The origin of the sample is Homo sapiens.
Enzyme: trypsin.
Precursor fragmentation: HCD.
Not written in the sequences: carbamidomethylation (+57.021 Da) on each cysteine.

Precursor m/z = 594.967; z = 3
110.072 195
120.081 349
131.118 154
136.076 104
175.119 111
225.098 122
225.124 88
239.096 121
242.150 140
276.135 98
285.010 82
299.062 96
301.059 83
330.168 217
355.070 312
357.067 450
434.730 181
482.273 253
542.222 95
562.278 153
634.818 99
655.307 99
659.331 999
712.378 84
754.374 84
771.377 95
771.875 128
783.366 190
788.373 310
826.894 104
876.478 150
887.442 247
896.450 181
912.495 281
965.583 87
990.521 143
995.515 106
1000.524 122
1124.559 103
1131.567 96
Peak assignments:
175.119,y1
562.278,y4
659.331,y5
330.168,y5(2+)
788.373,y6
887.442,y7
1000.524,y8
1131.567,y9
634.818,y10(2+)
771.377,y12(2+)
242.150,b2
783.366,b6
896.450,b7
995.515,b8
1124.559,b9
826.894,y13-NH3(2+)
225.124,b2-NH3
542.222,int(LCHM)
110.072,imm H
771.875,y12(2+) isotope
Best candidate: LQLCHMLVEPNLCR (prob. 99%)
Modifications: only the fixed ones | Backbone bonds with an ion: 9 of 13 | Protein match: Cell division cycle-associated protein 4 (CDCA4, Q9BXL8)